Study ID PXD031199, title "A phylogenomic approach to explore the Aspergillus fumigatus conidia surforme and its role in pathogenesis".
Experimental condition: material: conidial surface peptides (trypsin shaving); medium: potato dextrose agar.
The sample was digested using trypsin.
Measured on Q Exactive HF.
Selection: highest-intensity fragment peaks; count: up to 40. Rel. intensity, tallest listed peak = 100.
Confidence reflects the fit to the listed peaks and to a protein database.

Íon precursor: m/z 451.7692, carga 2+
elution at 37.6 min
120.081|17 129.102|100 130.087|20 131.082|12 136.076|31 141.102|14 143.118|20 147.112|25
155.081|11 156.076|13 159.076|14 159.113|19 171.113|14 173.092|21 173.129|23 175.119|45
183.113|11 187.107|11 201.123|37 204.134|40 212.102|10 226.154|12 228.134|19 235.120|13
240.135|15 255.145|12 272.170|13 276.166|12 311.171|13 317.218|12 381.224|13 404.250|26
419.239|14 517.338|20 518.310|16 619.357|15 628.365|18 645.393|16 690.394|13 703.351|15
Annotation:
y1 +K	147.112
y2 +G	204.134
y3 +I	317.218
y4 +S	404.250
y5 +I	517.338
y6 +Q	645.393
b2 +AS	159.076
y1-H2O	129.102
y1-NH3	130.087
y2-NH3	187.107
y6-NH3	628.365
b3-H2O	240.135
a2	131.082
Sequence: ASVQISIGK - high
Calculated monoisotopic mass: 901.5233 Da; Precursor error: +0.6 ppm; Backbone bonds with an ion: 7 of 8; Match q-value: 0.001; Cleavage: one end was not made by the enzyme